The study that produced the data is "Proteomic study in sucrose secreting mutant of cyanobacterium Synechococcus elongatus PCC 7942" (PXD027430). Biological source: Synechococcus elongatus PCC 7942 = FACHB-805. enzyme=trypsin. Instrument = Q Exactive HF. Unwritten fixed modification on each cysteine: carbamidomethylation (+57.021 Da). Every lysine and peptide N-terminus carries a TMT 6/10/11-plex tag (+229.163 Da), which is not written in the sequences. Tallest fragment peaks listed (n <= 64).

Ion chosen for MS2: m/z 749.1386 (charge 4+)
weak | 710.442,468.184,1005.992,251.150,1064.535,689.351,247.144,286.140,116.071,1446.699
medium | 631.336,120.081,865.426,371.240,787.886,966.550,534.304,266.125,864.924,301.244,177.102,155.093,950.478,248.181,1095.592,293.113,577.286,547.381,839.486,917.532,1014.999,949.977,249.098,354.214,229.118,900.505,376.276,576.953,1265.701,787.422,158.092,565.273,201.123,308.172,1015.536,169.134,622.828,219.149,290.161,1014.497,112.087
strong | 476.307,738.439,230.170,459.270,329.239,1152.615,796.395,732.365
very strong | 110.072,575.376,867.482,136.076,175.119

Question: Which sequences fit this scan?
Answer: VFVYEVEGLHQSDQTDLNRYPVR (prob. 99%)

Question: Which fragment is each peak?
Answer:
- imm H, 110.072
- imm R-NH3, 112.087
- imm F, 120.081
- imm Y, 136.076
- y1-NH3, 158.092
- y1, 175.119
- int EV-CO, 201.123
- int FV-CO, 219.149
- int EV, 229.118
- cleaved tag, 230.170
- int FV, 247.144
- int LH, 251.150
- int HQ, 266.125
- int VEG, 286.140
- int YE, 293.113
- a1, 301.244
- int GLH, 308.172
- b1, 329.239
- y3-NH3, 354.214
- y3, 371.240
- y7++, 459.270
- int HQSD, 468.184
- b2, 476.307
- y4, 534.304
- a3, 547.381
- b3, 575.376
- y14+++, 576.953
- y14+++ M+1, 577.286
- y10-NH3++, 622.828
- y10++, 631.336
- a4, 710.442
- y12++, 732.365
- b4, 738.439
- y6-NH3, 787.422
- y13-NH3++, 787.886
- y13++, 796.395
- a5, 839.486
- y14++, 864.924
- y14++ M+1, 865.426
- b5, 867.482
- y7-NH3, 900.505
- y7, 917.532
- y16++, 949.977
- y16++ M+1, 950.478
- b6, 966.550
- y17-NH3++, 1005.992
- y17++, 1014.497
- y17++ M+1, 1014.999
- y8-NH3, 1015.536
- b7, 1095.592
- b8, 1152.615
- b9, 1265.701
- y12-NH3, 1446.699

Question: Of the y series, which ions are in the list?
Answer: y1, y3, y4, y7, y10, y12, y13, y14, y16 and y17.